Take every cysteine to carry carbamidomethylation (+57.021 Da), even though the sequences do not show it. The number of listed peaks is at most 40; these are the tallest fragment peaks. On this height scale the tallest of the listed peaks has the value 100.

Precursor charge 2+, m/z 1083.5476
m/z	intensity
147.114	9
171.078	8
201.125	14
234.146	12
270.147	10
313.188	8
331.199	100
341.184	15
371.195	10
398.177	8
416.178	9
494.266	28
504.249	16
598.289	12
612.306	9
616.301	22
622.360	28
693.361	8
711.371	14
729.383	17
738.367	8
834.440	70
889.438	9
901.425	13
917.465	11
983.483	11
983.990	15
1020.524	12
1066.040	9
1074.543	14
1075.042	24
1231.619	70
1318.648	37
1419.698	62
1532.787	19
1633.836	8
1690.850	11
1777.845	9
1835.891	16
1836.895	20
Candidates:
- VTSTSGTITSPNWPDKYPSK | 99%
PTMs: none
Theoretical neutral mass: 2165.0641 Da
Matched intensity: 84%
Bonds covered: 15 of 19
Precursor neutral mass: 2165.081 Da
Labelled peaks: [(147.114, "y_1"), (201.125, "b_2"), (234.146, "y_2"), (270.147, "b_3-H2O"), (313.188, "y_3-H2O"), (331.199, "y_3"), (341.184, "internal PDK"), (371.195, "b_4-H2O"), (494.266, "y_4"), (504.249, "internal PDKY"), (622.360, "y_5"), (729.383, "b_8-H2O"), (834.440, "y_7"), (889.438, "y_16++"), (917.465, "b_10-H2O"), (983.483, "y_18++"), (983.990, "y_18++ isotope"), (1020.524, "y_8"), (1074.543, "prec-H2O++"), (1075.042, "prec-NH3++"), (1231.619, "y_10"), (1318.648, "y_11"), (1419.698, "y_12"), (1532.787, "y_13"), (1633.836, "y_14"), (1690.850, "y_15"), (1835.891, "b_17"), (1836.895, "b_17 isotope")]

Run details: Organism of origin: Homo sapiens. Proteins were cut into peptides with trypsin. Fragmentation by HCD.